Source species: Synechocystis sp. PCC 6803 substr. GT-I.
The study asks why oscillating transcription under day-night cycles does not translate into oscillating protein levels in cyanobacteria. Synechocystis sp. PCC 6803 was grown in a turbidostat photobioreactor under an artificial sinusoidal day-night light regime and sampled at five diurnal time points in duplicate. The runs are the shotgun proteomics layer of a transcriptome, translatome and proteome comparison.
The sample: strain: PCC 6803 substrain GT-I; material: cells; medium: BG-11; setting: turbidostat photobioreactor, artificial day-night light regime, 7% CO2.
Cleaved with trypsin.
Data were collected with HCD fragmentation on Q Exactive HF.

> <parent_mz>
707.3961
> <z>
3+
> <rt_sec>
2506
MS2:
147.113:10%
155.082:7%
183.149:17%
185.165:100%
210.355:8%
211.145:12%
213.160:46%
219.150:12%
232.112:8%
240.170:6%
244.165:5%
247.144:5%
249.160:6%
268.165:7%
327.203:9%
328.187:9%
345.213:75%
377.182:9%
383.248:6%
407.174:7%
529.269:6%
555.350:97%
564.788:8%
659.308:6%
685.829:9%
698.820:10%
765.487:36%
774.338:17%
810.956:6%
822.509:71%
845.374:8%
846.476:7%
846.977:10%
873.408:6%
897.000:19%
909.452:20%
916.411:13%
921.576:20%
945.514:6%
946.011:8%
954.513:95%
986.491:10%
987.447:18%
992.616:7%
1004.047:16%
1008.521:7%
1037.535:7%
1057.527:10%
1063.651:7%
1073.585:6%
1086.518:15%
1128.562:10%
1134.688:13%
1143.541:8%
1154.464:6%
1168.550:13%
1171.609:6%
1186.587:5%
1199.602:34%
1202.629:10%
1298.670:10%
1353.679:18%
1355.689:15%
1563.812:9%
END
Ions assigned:
y1 147.113
GP internal 155.082
PI-CO internal 183.149
a2 185.165
PI internal 211.145
b2 213.160
GPI internal 268.165
y3-H2O 327.203
b3 328.187
y3 345.213
y7 2+ 383.248
b10 2+ 529.269
y5 555.350
b11 2+ 564.788
y7 765.487
y16 2+ 810.956
y8 822.509
y17 2+ 846.476
y17 2+ isotope 846.977
y18 2+ 897.000
y9 921.576
y19-H2O 2+ 945.514
y19-H2O 2+ isotope 946.011
y19 2+ 954.513
b9 986.491
y10 992.616
y20 2+ 1004.047
b10 1057.527
y11 1063.651
b11 1128.562
y12 1134.688
a12 1171.609
b12 1199.602
b13 1298.670
b14 1355.689
Best candidate: IVDTAN(+0.98)RTNAAAVGPIPLPTK (55%); else IVDTANRTN(+0.98)AAAVGPIPLPTK (40%)
Organism: Synechocystis sp.